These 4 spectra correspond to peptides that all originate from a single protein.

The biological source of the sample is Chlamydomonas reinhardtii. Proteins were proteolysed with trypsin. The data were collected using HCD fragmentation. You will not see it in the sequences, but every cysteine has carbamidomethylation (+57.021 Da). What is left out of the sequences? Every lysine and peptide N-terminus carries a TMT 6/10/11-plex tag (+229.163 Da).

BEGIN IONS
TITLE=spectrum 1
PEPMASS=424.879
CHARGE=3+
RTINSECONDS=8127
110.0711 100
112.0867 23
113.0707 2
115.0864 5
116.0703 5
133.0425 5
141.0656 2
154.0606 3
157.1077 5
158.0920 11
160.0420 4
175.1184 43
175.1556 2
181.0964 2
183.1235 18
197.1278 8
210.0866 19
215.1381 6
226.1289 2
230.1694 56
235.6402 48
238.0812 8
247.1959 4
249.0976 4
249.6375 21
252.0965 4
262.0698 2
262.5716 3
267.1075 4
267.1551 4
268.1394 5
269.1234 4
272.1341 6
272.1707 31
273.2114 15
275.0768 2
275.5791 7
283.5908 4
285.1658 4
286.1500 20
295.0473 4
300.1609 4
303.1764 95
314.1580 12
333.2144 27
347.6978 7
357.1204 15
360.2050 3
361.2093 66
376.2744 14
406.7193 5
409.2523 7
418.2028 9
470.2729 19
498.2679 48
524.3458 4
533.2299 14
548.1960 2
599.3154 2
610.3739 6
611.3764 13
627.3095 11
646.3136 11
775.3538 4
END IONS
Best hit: MHELDDQR (prob. 99%)
Interpreted peaks:
- 175.12: y1
- 303.18: y2
- 418.20: y3
- 533.23: y4
- 646.31: y5
- 775.35: y6
- 361.21: b1
- 498.27: b2
- 249.64: b2^2
- 627.31: b3
- 314.16: b3^2
- 157.11: y1-18
- 158.09: y1-17
- 285.17: y2-18
- 286.15: y2-17
- 333.21: a1
- 470.27: a2
- 599.32: a3
- 249.10: int HE-18
- 267.11: int HE
- 110.07: Imm-H
- 112.09: Imm-R-17
- 230.17: cleaved tag

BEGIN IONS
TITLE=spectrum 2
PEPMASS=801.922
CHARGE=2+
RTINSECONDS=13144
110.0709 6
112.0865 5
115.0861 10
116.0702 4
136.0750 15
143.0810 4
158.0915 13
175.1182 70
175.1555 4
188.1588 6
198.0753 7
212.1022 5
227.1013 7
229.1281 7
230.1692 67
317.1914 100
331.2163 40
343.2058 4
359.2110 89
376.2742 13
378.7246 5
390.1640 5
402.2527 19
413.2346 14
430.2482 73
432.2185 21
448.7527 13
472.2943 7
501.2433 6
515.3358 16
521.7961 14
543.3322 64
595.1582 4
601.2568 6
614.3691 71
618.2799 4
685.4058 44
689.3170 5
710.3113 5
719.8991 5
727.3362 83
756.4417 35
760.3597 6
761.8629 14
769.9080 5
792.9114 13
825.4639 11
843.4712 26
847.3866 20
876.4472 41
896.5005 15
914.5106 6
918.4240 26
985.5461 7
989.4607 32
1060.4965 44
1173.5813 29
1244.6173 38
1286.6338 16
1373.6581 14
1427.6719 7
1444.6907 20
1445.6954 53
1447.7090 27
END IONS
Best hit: EALAAASAAGEDAAR (prob. 99%)
Interpreted peaks:
- 175.12: y1
- 317.19: y3
- 432.22: y4
- 618.28: y6
- 689.32: y7
- 760.36: y8
- 847.39: y9
- 918.42: y10
- 989.46: y11
- 1060.50: y12
- 1173.58: y13
- 1244.62: y14
- 359.21: b1
- 430.25: b2
- 543.33: b3
- 614.37: b4
- 685.41: b5
- 756.44: b6
- 843.47: b7
- 914.51: b8
- 985.55: b9
- 1286.63: b12
- 158.09: y1-17
- 229.13: y2-17
- 601.26: y6-17
- 825.46: b7-18
- 896.50: b8-18
- 331.22: a1
- 402.25: a2
- 515.34: a3
- 792.91: prec-18^2
- 115.09: int AA-28
- 143.08: int AA
- 112.09: Imm-R-17
- 230.17: cleaved tag

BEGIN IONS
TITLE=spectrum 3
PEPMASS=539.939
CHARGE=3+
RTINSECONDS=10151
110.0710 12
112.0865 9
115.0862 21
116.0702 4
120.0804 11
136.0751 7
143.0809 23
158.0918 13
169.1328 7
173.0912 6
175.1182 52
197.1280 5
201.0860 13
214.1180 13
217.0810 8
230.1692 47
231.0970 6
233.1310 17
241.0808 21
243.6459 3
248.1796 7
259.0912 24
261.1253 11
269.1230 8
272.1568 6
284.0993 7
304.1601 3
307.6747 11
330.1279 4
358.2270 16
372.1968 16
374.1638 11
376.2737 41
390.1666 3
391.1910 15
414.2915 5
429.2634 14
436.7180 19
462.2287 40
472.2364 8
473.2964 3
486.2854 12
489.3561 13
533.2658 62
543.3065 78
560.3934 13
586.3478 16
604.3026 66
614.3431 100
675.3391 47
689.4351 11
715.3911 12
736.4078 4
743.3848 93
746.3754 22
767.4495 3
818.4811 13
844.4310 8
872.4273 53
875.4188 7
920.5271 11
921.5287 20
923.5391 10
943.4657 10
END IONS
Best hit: QAGGAEEAAAAASER (prob. 99%)
Interpreted peaks:
- 175.12: y1
- 304.16: y2
- 391.19: y3
- 462.23: y4
- 533.27: y5
- 604.30: y6
- 675.34: y7
- 746.38: y8
- 875.42: y9
- 358.23: b1
- 429.26: b2
- 486.29: b3
- 543.31: b4
- 614.34: b5
- 743.38: b6
- 872.43: b7
- 943.47: b8
- 158.09: y1-17
- 374.16: y3-17
- 586.35: a5
- 715.39: a6
- 844.43: a7
- 115.09: int AA-28
- 143.08: int AA
- 173.09: int AE-28
- 201.09: int AE
- 214.12: int AAA
- 217.08: int SE
- 231.10: int EE-28
- 241.08: int EE-18
- 259.09: int EE
- 330.13: int AEE
- 112.09: Imm-R-17
- 230.17: cleaved tag

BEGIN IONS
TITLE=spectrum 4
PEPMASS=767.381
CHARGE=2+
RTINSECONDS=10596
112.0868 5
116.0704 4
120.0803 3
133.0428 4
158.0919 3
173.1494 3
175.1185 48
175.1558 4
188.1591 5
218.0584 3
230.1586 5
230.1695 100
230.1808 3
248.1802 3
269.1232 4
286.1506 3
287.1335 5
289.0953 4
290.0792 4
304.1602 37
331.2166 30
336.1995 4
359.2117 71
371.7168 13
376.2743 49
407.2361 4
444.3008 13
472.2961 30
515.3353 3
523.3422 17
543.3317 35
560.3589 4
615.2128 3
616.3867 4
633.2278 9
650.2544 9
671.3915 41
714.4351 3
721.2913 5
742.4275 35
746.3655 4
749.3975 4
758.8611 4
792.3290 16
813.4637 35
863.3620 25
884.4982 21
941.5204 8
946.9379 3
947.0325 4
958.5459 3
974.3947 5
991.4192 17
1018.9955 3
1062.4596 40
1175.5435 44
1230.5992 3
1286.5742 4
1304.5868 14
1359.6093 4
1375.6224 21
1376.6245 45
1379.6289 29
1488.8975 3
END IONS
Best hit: ELAQAAAGCEER (prob. 99%)
Interpreted peaks:
- 175.12: y1
- 304.16: y2
- 650.25: y5
- 721.29: y6
- 792.33: y7
- 863.36: y8
- 991.42: y9
- 1062.46: y10
- 1175.54: y11
- 359.21: b1
- 472.30: b2
- 543.33: b3
- 671.39: b4
- 742.43: b5
- 813.46: b6
- 884.50: b7
- 941.52: b8
- 1230.60: b10
- 158.09: y1-17
- 286.15: y2-18
- 287.13: y2-17
- 633.23: y5-17
- 974.39: y9-17
- 331.22: a1
- 444.30: a2
- 515.34: a3
- 714.44: a5
- 758.86: prec-17^2
- 218.06: int GC
- 289.10: int AGC
- 290.08: int CE
- 112.09: Imm-R-17
- 133.04: Imm-C(cam)
- 230.17: cleaved tag

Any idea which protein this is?
Uncharacterized protein (CHLRE_06g275950v5, A0A2K3DNN1).